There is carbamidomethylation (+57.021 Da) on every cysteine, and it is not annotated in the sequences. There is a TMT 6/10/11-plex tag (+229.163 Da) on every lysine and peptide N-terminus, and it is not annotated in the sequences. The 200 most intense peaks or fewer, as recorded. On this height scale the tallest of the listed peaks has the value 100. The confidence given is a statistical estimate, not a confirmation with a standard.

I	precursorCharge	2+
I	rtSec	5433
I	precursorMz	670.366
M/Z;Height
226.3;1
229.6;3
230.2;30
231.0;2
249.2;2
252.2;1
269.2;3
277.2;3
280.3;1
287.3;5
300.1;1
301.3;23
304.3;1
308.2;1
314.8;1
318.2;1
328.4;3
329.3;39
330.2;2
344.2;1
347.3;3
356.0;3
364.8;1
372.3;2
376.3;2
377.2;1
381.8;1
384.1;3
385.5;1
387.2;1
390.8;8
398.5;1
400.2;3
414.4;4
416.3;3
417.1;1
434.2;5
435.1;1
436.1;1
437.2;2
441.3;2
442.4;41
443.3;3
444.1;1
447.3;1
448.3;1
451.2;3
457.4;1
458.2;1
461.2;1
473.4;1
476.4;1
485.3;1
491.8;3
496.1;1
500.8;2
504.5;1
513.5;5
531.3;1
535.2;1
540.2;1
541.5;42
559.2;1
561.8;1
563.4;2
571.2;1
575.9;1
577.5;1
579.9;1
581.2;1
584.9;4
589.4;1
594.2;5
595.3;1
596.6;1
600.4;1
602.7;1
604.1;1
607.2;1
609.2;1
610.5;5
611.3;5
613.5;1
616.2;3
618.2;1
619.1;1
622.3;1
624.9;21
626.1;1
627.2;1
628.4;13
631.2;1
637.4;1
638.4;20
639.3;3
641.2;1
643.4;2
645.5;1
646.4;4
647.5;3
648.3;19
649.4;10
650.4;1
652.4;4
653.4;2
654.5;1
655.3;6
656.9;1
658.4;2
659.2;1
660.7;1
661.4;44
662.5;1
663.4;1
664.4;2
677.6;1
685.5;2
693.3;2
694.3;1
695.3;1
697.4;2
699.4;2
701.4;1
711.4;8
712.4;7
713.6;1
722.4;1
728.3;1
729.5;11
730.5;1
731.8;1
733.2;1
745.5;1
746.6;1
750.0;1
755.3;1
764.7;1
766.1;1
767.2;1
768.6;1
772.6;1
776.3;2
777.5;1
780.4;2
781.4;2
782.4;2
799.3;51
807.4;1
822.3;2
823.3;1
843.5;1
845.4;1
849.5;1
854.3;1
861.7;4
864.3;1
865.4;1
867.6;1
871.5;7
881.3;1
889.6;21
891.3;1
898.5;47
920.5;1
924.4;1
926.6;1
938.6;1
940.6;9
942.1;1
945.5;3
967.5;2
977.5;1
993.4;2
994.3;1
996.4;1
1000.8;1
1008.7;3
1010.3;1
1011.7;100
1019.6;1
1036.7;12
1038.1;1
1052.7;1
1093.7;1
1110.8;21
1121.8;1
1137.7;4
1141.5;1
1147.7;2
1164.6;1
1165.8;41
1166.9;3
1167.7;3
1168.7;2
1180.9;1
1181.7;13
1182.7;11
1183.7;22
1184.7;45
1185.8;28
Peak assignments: y3+ (451.2); y6+ (799.3); y7+ (898.5); y8+ (1011.7); b1+ (329.3); b2+ (442.4); b3+ (541.5); b4+ (628.4); b5+ (729.5); b6+ (889.6); b7+ (1036.7); b8+ (1165.8); y2-NH3+ (287.3); y3-NH3+ (434.2); y4-NH3+ (594.2); y6-NH3+ (782.4); b4-H2O+ (610.5); b5-H2O+ (711.4); b6-H2O+ (871.5); a1+ (301.3); a2+ (414.4); a3+ (513.5); a7+ (1008.7); precursor-H2O++ (661.4); y3-NH3+ isotope (435.1); b2+ isotope (443.3); y4-NH3+ isotope (595.3); b5+ isotope (730.5); b8+ isotope (1166.9)
Candidate: VLVSTCFER
Assignment confidence: 99%
Runners-up: nothing close
Modifications: only the fixed ones
Calculated mass: 1338.7169 Da
Explained intensity: 52%
Bond coverage: 8 of 8
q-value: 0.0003
Organism: Paratrimastix pyriformis

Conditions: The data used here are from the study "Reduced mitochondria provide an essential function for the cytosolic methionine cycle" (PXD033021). The sample comes from Paratrimastix pyriformis. Sample details: material: cells; tmt channels: differential centrifugation subcellular fractions (LOPIT). The protease used was trypsin. Tandem mass spectra were obtained on Orbitrap Fusion by means of CID fragmentation. Low-resolution MS/MS; allow 0.5 m/z on fragment masses.